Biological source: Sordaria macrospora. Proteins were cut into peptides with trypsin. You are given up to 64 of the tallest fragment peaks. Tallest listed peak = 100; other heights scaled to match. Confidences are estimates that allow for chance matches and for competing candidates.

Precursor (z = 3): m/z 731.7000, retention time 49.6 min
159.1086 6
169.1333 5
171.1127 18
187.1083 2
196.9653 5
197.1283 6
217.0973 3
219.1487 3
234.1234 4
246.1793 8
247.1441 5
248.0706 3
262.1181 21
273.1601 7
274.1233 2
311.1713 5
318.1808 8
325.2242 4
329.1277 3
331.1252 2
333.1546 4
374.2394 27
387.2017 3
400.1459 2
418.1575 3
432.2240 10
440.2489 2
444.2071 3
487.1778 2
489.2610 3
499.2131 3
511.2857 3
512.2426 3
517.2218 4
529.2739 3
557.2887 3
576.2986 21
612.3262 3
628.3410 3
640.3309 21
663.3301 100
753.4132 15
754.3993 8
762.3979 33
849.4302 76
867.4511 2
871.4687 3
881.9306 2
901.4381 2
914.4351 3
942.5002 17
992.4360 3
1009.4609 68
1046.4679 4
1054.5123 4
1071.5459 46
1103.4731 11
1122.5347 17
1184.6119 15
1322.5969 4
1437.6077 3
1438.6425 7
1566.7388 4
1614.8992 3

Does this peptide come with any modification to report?
Yes. To report: carbamidomethylation on C12.

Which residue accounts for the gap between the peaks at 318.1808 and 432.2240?
That is a gap of 114.0432, so it matches asparagine (N) (residue mass 114.0429).

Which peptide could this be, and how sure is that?
VAFNPVKDAELC[Carbamidomethyl]SVSSDGAVK, 0.99

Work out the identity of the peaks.
y2 = 246.1793, y4 = 374.2394, y5 = 489.2610, y6 = 576.2986, y7 = 663.3301, y8 = 762.3979, y9 = 849.4302, y10 = 1009.4609, y11 = 1122.5347, b2 = 171.1127, b3 = 318.1808, b4 = 432.2240, b5 = 529.2739, b6 = 628.3410, b8 = 871.4687, b9 = 942.5002, b10 = 1071.5459, y10-NH3 = 992.4360, b10-NH3 = 1054.5123, int. PV-CO = 169.1333, int. SV = 187.1083, int. PV = 197.1283, int. FN-CO = 234.1234, int. C[Carbamidomethyl]S = 248.0706, int. FN = 262.1181, int. LC[Carbamidomethyl] = 274.1233, int. NPV = 311.1713, int. PVK = 325.2242, int. SDGA = 331.1252, int. AFN = 333.1546, int. PVKD = 440.2489, int. KDAE = 444.2071, int. PVKDA = 511.2857, int. PVKDAE = 640.3309

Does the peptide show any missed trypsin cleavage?
1: after K7.

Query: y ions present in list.
y2, y4, y5, y6, y7, y8, y9, y10 and y11.